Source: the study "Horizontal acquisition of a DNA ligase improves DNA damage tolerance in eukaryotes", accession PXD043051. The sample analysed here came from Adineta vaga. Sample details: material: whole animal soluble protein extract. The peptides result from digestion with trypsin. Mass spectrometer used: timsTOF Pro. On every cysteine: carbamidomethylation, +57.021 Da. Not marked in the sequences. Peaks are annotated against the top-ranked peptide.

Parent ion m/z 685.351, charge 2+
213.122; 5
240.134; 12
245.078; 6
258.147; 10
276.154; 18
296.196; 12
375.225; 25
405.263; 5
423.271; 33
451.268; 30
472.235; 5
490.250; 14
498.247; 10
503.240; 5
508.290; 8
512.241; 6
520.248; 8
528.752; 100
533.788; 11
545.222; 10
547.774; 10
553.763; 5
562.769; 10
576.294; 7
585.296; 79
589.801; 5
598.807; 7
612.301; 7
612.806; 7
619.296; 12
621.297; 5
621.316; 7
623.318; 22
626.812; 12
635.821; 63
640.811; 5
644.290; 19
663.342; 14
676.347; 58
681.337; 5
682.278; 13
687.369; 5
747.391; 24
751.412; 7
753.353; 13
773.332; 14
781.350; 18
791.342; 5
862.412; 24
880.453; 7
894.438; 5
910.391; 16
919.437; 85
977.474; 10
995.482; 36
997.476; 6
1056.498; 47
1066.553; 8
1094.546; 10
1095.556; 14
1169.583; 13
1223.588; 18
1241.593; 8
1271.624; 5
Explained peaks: no assignments
Match: no peptide assigned